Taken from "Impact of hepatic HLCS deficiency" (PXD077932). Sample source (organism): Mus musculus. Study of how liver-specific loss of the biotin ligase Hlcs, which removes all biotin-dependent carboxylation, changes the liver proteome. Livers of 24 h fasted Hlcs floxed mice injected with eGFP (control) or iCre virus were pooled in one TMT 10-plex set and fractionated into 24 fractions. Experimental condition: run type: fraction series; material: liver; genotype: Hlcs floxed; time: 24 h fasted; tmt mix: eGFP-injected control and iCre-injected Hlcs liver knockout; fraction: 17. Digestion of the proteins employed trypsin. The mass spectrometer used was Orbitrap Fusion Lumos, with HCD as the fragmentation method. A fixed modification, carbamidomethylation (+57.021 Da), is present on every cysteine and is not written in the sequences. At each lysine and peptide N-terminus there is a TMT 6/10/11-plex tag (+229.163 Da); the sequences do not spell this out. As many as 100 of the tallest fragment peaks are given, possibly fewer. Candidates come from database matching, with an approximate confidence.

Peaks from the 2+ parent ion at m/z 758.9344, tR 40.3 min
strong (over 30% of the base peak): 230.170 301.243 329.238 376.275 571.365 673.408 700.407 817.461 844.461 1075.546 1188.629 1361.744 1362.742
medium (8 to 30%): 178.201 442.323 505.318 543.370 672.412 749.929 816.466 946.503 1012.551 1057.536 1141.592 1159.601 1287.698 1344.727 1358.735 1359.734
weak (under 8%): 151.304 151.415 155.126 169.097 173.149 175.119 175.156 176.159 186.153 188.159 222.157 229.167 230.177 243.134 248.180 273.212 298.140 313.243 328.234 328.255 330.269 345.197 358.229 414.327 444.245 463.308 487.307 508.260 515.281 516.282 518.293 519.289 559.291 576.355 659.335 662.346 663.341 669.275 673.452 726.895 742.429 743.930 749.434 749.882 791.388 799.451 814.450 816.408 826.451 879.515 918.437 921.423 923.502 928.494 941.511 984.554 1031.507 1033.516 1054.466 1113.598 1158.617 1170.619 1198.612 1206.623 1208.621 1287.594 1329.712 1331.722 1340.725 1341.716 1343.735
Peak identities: 230.170 tag ion | 673.408 y4 | 329.238 b1 | 1188.629 y9 | 844.461 b6 | 301.243 a1 | 817.461 y6 | 571.365 b3 | 376.275 y1 | 1075.546 y8 | 700.407 b4 | 442.323 b2 | 946.503 y7 | 816.466 a6 | 1141.592 b9 | 505.318 y2 | 749.929 parent-H2O++ | 672.412 a4 | 1012.551 b8 | 1057.536 y8-H2O | 543.370 a3 | 414.327 a2 | 826.451 b6-H2O | 928.494 y7-H2O | 576.355 y3 | 1113.598 a9 | 984.554 a8 | 1170.619 y9-H2O | 298.140 internal-PAE | 799.451 y6-H2O | 487.307 y2-H2O | 742.429 y5-H2O | 243.134 internal-IE | 941.511 b7 | 923.502 b7-H2O | 169.097 internal-PA
What it could be:
  VIEEGSPAEK (99%)
Modified residues: only the fixed ones
Elemental formula: C61[13C]8H115N13[15N]2O22
Calculated monoisotopic mass: 1515.8550 Da
Precursor mass error: -0.5 ppm
Explained intensity: 72%
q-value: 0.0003
Protein match: Na(+)/H(+) exchange regulatory cofactor NHE-RF3 (Pdzk1, Q9JIL4)
Protein positions: 37-46